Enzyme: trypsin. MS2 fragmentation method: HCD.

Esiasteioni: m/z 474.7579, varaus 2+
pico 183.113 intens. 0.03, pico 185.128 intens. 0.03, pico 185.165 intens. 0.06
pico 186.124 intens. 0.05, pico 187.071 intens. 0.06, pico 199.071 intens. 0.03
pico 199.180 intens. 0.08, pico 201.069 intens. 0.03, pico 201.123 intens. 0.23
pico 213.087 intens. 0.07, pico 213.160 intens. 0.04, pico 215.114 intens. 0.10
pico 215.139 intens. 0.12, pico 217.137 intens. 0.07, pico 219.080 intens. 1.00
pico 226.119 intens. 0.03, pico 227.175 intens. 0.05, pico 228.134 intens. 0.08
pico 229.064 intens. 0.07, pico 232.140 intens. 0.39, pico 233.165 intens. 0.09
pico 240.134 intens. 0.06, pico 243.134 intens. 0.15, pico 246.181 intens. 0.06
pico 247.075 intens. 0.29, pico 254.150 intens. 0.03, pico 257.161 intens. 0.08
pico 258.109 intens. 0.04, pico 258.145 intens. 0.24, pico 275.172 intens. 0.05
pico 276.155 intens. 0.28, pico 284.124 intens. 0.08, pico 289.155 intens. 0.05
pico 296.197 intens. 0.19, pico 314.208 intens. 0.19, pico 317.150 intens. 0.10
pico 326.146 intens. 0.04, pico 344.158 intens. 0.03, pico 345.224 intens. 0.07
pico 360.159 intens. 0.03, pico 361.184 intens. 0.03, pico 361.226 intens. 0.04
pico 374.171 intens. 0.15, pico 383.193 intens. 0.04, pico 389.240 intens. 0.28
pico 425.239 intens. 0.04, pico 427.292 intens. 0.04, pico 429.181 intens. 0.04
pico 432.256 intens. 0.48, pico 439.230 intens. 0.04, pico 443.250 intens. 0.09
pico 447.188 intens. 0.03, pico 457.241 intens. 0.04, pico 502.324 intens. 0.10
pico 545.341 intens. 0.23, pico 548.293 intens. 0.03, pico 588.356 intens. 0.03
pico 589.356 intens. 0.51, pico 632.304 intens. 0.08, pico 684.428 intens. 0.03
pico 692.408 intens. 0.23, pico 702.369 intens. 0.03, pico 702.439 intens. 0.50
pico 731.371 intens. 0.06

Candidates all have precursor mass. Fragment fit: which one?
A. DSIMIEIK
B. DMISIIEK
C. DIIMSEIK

Answer: B, DMISIIEK.

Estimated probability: 0.99
Matched peaks: y2 = 276.155, y3 = 389.240, y4 = 502.324, y5 = 589.356, y6 = 702.439, b2 = 247.075, b3 = 360.159, b4 = 447.188, y2-H2O = 258.145, y6-H2O = 684.428, b2-H2O = 229.064, b4-H2O = 429.181, a2 = 219.080, int(IS-H2O) = 183.113, int(II-CO) = 199.180, int(IS) = 201.123, int(IE-CO) = 215.139, int(II) = 227.175, int(IE) = 243.134, int(ISI-H2O) = 296.197, int(ISI) = 314.208, int(ISII) = 427.292, int(SIIE) = 443.250